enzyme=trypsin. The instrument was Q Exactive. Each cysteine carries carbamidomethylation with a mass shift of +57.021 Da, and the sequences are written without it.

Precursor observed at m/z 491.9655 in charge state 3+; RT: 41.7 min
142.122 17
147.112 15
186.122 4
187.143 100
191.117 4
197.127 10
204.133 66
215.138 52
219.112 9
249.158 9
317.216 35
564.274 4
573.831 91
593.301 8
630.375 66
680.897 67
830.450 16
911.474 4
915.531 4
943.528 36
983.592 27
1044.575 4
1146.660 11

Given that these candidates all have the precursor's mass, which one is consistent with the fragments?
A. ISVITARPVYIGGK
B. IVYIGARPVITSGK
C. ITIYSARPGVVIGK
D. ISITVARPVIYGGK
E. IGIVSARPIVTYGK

ITIYSARPGVVIGK, choice C.

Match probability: 99%
Ion assignments:
147.112,y1
186.122,y2-H2O
187.143,a2
197.127,b2-H2O
204.133,y2
215.138,b2
317.216,y3
573.831,y11++
630.375,y12++
680.897,y13++
983.592,y10
1146.660,y11